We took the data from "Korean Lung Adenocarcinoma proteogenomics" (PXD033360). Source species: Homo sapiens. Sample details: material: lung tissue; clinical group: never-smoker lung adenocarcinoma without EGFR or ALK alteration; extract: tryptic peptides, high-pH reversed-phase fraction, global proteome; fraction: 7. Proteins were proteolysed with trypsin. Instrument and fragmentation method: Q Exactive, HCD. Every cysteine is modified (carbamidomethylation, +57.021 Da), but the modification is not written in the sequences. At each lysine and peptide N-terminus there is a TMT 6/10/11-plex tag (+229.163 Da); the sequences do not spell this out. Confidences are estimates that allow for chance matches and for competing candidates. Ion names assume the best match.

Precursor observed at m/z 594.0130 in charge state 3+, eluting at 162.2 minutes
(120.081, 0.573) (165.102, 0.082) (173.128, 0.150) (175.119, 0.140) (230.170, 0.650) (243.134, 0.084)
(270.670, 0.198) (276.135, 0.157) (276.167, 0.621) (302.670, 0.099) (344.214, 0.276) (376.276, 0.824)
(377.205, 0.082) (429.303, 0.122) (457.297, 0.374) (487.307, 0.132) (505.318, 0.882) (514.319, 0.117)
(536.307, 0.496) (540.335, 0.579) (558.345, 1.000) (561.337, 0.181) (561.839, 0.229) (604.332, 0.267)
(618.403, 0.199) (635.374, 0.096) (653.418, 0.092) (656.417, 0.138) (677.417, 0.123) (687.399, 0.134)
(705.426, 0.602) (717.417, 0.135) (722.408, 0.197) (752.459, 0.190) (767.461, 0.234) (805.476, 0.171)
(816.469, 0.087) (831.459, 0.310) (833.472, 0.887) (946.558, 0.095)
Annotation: y1 +K = 376.276, y2 +E = 505.318, y3 +L = 618.403, b1 +N = 344.214, b2 +L = 457.297, b3 +T = 558.345, b5 +FQ = 833.472, b6 +L = 946.558, y2-H2O = 487.307, y5-H2O = 816.469, b3-H2O = 540.335, b4-H2O = 687.399, a2 = 429.303, a5 = 805.476, internal LE = 243.134, internal FQ = 276.135, imm F = 120.081, tag ion = 230.170
Call: NLTFQLESLEK, very strong, 99%
Matched intensity: 60%
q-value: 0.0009
Protein's organism: Homo sapiens
Measured neutral mass: 1779.017 Da
Order not shown by the fragments: F4-Q5, E7-S8